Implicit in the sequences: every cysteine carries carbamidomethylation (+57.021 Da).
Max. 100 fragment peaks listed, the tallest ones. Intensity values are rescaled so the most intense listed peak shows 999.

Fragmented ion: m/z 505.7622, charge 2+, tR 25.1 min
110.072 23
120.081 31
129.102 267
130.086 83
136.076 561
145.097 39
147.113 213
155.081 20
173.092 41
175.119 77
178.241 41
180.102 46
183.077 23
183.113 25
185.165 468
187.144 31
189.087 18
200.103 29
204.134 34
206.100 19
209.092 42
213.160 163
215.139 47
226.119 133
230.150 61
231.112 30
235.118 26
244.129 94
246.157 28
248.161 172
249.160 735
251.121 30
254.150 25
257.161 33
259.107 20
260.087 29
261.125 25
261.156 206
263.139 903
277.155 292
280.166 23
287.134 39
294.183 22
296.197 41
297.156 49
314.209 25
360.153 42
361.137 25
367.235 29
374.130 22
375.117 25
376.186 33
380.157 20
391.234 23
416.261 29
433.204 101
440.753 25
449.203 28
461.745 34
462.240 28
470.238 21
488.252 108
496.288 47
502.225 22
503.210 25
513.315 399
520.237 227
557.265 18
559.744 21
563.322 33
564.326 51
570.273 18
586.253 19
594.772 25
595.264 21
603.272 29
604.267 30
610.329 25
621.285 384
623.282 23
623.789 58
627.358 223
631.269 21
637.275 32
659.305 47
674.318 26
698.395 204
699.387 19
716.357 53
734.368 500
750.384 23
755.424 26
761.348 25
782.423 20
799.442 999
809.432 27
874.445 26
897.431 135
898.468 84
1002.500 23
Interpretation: LYLTSGDNK, probability 0.99
Modified residues: none | Bonds covered: 8 of 8
Annotation: y1-H2O 129.102 | y1-NH3 130.086 | Imm-Y 136.076 | y1 147.113 | y2-NH3 244.129 | a2 249.160 | int(SGD) 260.087 | y2 261.156 | b2 277.155 | int(TSGD) 361.137 | int(SGDN) 374.130 | y3 376.186 | y4 433.204 | y5-H2O 502.225 | y5-NH3 503.210 | y5 520.237 | y6-H2O 603.272 | y6 621.285 | y7-H2O 716.357 | y7 734.368 | y8 897.431
Likely also present: LVTANPGIAR [z=2] - y1 175.119 | b2 213.160 | y2 246.157 | b3 314.209 | y4 416.261 | y5 513.315 | y6 627.358 | y7 698.395 | y8 799.442

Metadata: Source species: Moorella thermoacetica ATCC 39073. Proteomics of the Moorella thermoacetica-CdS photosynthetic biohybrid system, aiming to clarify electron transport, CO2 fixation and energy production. The sample: strain: ATCC 39073. Protein cleavage by trypsin. The spectra come from Orbitrap Fusion Lumos, and fragmentation was by HCD.